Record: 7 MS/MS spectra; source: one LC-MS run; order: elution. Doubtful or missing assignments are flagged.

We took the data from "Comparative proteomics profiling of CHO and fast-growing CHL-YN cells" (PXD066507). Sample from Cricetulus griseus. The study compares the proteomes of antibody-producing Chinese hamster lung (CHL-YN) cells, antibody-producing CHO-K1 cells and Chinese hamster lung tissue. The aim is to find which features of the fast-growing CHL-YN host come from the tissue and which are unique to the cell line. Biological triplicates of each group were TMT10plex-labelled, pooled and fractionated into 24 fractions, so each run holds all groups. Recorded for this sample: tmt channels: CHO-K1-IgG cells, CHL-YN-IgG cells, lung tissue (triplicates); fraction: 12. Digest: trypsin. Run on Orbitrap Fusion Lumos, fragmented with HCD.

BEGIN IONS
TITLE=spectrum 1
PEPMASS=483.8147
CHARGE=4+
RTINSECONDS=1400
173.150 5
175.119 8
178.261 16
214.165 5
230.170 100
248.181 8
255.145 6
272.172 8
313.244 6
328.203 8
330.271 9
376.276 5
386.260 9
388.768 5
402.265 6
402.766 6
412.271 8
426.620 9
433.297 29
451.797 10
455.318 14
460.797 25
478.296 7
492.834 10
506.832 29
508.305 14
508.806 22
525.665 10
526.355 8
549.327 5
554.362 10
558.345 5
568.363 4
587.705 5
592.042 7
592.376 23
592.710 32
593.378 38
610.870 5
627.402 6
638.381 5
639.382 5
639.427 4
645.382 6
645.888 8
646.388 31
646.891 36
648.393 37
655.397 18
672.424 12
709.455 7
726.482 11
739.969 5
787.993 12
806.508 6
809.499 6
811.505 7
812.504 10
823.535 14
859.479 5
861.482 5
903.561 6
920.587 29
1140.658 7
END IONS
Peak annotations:
m/z 175.119: y1 +R
m/z 272.172: y2 +P
m/z 726.482: y4 +PK[TMT6plex]
m/z 823.535: y5 +P
m/z 412.271: y5²⁺
m/z 920.587: y6 +P
m/z 460.797: y6²⁺
m/z 639.427: y7²⁺ +K[TMT6plex]
m/z 426.620: y7³⁺
m/z 787.993: y10²⁺ +PAE
m/z 525.665: y10³⁺
m/z 455.318: b2 +K[TMT6plex]P
m/z 526.355: b3 +A
m/z 655.397: b4 +E
m/z 328.203: b4²⁺
m/z 506.832: b5²⁺ +K[TMT6plex]
m/z 554.362: b9³⁺
m/z 255.145: y2-NH3
m/z 709.455: y4-NH3
m/z 806.508: y5-NH3
m/z 903.561: y6-NH3
m/z 330.271: a1
m/z 627.402: a4
m/z 558.345: internal-AEK[TMT6plex]
m/z 230.170: intact tag
Sequence: K[TMT6plex]PAEK[TMT6plex]PPPK[TMT6plex]PR (0.90); alternatively [TMT6plex]-KPAEK[TMT6plex]PPPK[TMT6plex]PR (0.05)
The doubt is over which residue is modified.

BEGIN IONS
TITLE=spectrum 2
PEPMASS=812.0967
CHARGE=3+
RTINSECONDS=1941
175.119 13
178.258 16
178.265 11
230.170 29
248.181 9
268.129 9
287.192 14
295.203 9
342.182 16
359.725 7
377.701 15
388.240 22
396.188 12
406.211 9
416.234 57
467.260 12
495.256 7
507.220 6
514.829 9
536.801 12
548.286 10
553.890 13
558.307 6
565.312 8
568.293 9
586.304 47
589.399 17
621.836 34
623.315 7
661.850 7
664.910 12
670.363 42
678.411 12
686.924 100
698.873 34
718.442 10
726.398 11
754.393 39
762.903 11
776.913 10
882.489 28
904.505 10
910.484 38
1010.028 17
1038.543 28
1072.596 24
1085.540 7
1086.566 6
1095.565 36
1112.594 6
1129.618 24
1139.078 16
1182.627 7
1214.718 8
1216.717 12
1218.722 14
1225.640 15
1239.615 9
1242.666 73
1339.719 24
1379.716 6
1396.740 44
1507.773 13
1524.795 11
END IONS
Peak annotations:
m/z 175.119: y1 +R
m/z 589.399: y3 +GK[TMT6plex]
m/z 295.203: y3²⁺
m/z 718.442: y4 +E
m/z 359.725: y4²⁺
m/z 904.505: y6 +GE
m/z 1072.596: y8 +PA
m/z 536.801: y8²⁺
m/z 1129.618: y9 +G
m/z 565.312: y9²⁺
m/z 1242.666: y10 +P[Oxidation]
m/z 621.836: y10²⁺
m/z 1339.719: y11 +P
m/z 670.363: y11²⁺
m/z 1396.740: y12 +G
m/z 698.873: y12²⁺
m/z 1524.795: y13 +Q
m/z 762.903: y13²⁺
m/z 1010.028: y19²⁺
m/z 287.192: b1 +[TMT6plex]-G
m/z 416.234: b2 +E
m/z 586.304: b4 +P[Oxidation]G
m/z 754.393: b6 +PA
m/z 910.484: b8 +GV
m/z 1038.543: b9 +Q
m/z 1095.565: b10 +G
m/z 1112.594: y9-NH3
m/z 1225.640: y10-NH3
m/z 661.850: y11-NH3²⁺
m/z 1379.716: y12-NH3
m/z 1507.773: y13-NH3
m/z 568.293: b4-H2O
m/z 388.240: a2
m/z 558.307: a4
m/z 726.398: a6
m/z 882.489: a8
m/z 268.129: internal-P[Oxidation]GP
m/z 396.188: internal-QGPP[Oxidation]
m/z 495.256: internal-P[Oxidation]GPAGV
m/z 230.170: intact tag
Sequence: [TMT6plex]-GEP[Oxidation]GPAGVQGPP[Oxidation]GPAGEEGK[TMT6plex]R (0.75)

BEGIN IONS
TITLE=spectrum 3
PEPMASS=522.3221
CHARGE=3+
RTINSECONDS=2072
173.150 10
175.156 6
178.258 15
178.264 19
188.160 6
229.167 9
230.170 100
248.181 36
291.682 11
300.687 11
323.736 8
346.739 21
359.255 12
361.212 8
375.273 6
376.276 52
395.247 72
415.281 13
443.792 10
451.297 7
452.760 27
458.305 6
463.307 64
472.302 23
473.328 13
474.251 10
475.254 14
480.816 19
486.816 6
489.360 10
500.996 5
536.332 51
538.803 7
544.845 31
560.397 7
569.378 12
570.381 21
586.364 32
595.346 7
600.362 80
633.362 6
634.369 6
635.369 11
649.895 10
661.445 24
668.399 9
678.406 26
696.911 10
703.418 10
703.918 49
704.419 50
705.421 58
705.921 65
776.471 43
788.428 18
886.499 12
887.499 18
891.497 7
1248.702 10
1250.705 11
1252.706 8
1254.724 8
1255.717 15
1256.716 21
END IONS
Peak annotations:
m/z 376.276: y1 +K[TMT6plex]
m/z 489.360: y2 +L
m/z 560.397: y3 +A
m/z 661.445: y4 +T
m/z 776.471: y5 +D
m/z 891.497: y6 +N[Deamidated]
m/z 395.247: b3²⁺ +[TMT6plex]-SK[TMT6plex]N[Deamidated]
m/z 452.760: b4²⁺ +D
m/z 538.803: b6²⁺ +TA
m/z 595.346: b7²⁺ +L
m/z 886.499: b4-H2O
m/z 230.170: intact tag
Sequence: [TMT6plex]-SK[TMT6plex]N[Deamidated]DTALK[TMT6plex] (0.99)

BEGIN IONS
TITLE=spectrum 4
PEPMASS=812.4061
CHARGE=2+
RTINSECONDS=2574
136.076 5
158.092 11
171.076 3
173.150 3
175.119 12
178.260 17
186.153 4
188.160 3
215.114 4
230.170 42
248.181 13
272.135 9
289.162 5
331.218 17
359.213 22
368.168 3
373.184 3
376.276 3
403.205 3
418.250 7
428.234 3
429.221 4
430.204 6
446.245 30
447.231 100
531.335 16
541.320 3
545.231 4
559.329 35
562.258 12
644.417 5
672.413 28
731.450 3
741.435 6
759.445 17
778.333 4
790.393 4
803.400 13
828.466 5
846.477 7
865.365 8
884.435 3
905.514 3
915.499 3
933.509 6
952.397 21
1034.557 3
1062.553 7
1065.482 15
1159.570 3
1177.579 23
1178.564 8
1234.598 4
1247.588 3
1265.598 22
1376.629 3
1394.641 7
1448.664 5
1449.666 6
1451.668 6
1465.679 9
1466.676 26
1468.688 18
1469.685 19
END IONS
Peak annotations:
m/z 175.119: y1 +R
m/z 289.162: y3 +GG
m/z 447.231: y5 +GT
m/z 562.258: y6 +N[Deamidated]
m/z 778.333: y8 +SE
m/z 865.365: y9 +S
m/z 952.397: y10 +S
m/z 1065.482: y11 +L
m/z 1178.564: y12 +L
m/z 1265.598: y13 +S
m/z 359.213: b1 +[TMT6plex]-E
m/z 446.245: b2 +S
m/z 559.329: b3 +L
m/z 672.413: b4 +L
m/z 759.445: b5 +S
m/z 846.477: b6 +S
m/z 933.509: b7 +S
m/z 1062.553: b8 +E
m/z 1177.579: b9 +N[Deamidated]
m/z 1234.598: b10 +G
m/z 158.092: y1-NH3
m/z 215.114: y2-NH3
m/z 272.135: y3-NH3
m/z 373.184: y4-NH3
m/z 429.221: y5-H2O
m/z 430.204: y5-NH3
m/z 545.231: y6-NH3
m/z 1247.588: y13-H2O
m/z 428.234: b2-H2O
m/z 541.320: b3-H2O
m/z 741.435: b5-H2O
m/z 828.466: b6-H2O
m/z 915.499: b7-H2O
m/z 1159.570: b9-H2O
m/z 331.218: a1
m/z 418.250: a2
m/z 531.335: a3
m/z 644.417: a4
m/z 731.450: a5
m/z 905.514: a7
m/z 1034.557: a8
m/z 803.400: p-H2O²⁺
m/z 230.170: intact tag
Sequence: [TMT6plex]-ESLLSSSEN[Deamidated]GTGGR (0.99)

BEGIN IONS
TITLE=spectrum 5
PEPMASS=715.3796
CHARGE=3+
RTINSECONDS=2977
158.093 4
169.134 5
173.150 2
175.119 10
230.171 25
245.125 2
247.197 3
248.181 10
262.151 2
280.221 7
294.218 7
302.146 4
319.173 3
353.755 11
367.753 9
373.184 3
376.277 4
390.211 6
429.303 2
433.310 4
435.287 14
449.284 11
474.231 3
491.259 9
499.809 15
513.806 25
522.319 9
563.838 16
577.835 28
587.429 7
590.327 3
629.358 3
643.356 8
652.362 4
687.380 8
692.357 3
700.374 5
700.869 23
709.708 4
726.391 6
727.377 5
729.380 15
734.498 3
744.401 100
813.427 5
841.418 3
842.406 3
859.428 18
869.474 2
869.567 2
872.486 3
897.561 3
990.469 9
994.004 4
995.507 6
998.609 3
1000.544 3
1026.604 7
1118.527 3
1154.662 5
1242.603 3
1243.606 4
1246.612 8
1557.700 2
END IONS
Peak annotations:
m/z 175.119: y1 +R
m/z 262.151: y2 +S
m/z 319.173: y3 +G
m/z 390.211: y4 +A
m/z 491.259: y5 +T
m/z 590.327: y6 +V
m/z 687.380: y7 +P
m/z 744.401: y8 +G
m/z 859.428: y9 +N[Deamidated]
m/z 990.469: y10 +M
m/z 1118.527: y11 +Q
m/z 1557.700: y14 +FYE
m/z 587.429: b1 +[TMT6plex]-K[TMT6plex]
m/z 294.218: b1²⁺
m/z 734.498: b2 +F
m/z 367.753: b2²⁺
m/z 897.561: b3 +Y
m/z 449.284: b3²⁺
m/z 1026.604: b4 +E
m/z 513.806: b4²⁺
m/z 1154.662: b5 +Q
m/z 577.835: b5²⁺
m/z 643.356: b6²⁺ +M
m/z 700.869: b7²⁺ +N[Deamidated]
m/z 729.380: b8²⁺ +G
m/z 158.093: y1-NH3
m/z 245.125: y2-NH3
m/z 302.146: y3-NH3
m/z 373.184: y4-NH3
m/z 474.231: y5-NH3
m/z 726.391: y8-H2O
m/z 727.377: y8-NH3
m/z 841.418: y9-H2O
m/z 842.406: y9-NH3
m/z 692.357: b7-NH3²⁺
m/z 869.567: a3
m/z 998.609: a4
m/z 709.708: p-NH3³⁺
m/z 230.171: intact tag
Sequence: [TMT6plex]-K[TMT6plex]FYEQMN[Deamidated]GPVTAGSR (0.99)

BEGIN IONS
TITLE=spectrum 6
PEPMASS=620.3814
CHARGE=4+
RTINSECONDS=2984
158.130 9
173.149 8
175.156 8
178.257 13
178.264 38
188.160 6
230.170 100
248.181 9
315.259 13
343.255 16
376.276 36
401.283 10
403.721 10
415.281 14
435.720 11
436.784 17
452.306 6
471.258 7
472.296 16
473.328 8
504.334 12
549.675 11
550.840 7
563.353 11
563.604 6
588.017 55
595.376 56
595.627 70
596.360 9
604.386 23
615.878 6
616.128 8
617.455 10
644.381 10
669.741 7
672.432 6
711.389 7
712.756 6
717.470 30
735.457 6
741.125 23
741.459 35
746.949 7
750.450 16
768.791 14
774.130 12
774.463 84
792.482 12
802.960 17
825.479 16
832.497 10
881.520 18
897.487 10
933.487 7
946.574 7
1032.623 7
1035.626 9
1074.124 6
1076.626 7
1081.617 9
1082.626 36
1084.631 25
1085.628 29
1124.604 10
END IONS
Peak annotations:
m/z 376.276: y1 +K[TMT6plex]
m/z 604.386: y2 +K[Succinyl]
m/z 717.470: y3 +I
m/z 832.497: y4 +D
m/z 1124.604: y6 +YE
m/z 825.479: y9²⁺ +PAK[TMT6plex]
m/z 669.741: y10³⁺ +K[TMT6plex]
m/z 712.756: y11³⁺ +E
m/z 343.255: b1 +[TMT6plex]-L
m/z 472.296: b2 +E
m/z 415.281: b3²⁺ +K[TMT6plex]
m/z 452.306: b6³⁺ +PAK[TMT6plex]
m/z 549.675: b8³⁺ +YE
m/z 881.520: b9²⁺ +D
m/z 588.017: b9³⁺
m/z 315.259: a1
m/z 615.878: p-H2O⁴⁺
m/z 616.128: p-NH3⁴⁺
m/z 933.487: internal-PAK[TMT6plex]YED
m/z 230.170: intact tag
Sequence: [TMT6plex]-LEK[TMT6plex]PAK[TMT6plex]YEDIK[Succinyl]K[TMT6plex] (0.90)

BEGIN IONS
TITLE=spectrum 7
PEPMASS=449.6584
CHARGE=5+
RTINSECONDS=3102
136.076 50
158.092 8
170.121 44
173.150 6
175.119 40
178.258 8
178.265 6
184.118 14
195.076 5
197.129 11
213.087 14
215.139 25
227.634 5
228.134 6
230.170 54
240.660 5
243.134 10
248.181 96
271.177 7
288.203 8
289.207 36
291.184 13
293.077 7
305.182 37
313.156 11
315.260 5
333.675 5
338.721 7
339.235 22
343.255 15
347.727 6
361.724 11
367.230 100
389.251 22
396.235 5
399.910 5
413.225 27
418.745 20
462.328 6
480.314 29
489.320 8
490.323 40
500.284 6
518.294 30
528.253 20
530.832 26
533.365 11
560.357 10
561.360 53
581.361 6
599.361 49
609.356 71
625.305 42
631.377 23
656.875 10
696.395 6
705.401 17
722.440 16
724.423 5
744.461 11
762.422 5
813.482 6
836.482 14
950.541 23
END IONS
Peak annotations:
m/z 175.119: y1 +R
m/z 288.203: y2 +L
m/z 389.251: y3 +T
m/z 367.230: b1 +[TMT6plex]-H
m/z 184.118: b1²⁺
m/z 480.314: b2 +I
m/z 240.660: b2²⁺
m/z 581.361: b3 +T
m/z 291.184: b3²⁺
m/z 347.727: b4²⁺ +L
m/z 762.422: b12²⁺
m/z 158.092: y1-NH3
m/z 271.177: y2-NH3
m/z 338.721: b4-H2O²⁺
m/z 339.235: a1
m/z 230.170: intact tag
Sequence: [TMT6plex]-HITLGPHQSHVSTEVTLR as its M+3 isotope (0.30)